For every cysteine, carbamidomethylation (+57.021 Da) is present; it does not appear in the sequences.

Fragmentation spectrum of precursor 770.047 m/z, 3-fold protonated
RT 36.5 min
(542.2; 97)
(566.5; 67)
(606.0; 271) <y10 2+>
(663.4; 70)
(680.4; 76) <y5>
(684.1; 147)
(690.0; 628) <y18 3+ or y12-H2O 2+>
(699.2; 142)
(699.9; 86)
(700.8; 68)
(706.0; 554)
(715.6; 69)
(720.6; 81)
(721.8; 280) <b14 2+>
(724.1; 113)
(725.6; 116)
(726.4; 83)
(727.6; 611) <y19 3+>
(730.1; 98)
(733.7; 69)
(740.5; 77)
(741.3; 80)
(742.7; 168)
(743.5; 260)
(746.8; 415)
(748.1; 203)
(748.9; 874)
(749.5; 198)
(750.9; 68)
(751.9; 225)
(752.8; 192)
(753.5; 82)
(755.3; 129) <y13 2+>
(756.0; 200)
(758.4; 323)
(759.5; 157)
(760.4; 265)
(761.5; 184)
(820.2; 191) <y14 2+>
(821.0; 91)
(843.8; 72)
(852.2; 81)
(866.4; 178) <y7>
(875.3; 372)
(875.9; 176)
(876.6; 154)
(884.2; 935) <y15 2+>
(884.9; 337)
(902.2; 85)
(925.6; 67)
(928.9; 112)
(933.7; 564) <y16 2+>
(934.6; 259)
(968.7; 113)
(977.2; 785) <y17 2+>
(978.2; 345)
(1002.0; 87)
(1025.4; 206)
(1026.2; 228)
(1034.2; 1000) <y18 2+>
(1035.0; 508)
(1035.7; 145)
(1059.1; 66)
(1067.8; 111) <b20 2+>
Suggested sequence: AGINSVQELADKSEADM[Oxidation]MKVR
Match probability: 55%
Lower-ranked matches: AGINSVQELADKSEADMM[Oxidation]KVR, 40%
Localization is not certain.
Source protein: DNA-directed RNA polymerase subunit alpha (rpoA, P66705)
Protein positions: 269-289
Observed mass: 2307.119 Da

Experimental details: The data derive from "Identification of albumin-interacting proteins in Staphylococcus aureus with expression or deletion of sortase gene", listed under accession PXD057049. organism=Staphylococcus aureus. Cleavage enzyme: trypsin. Mass spectrometer: LTQ Orbitrap Elite. Fragmentation method: CID. Low-resolution MS/MS; allow 0.5 m/z on fragment masses.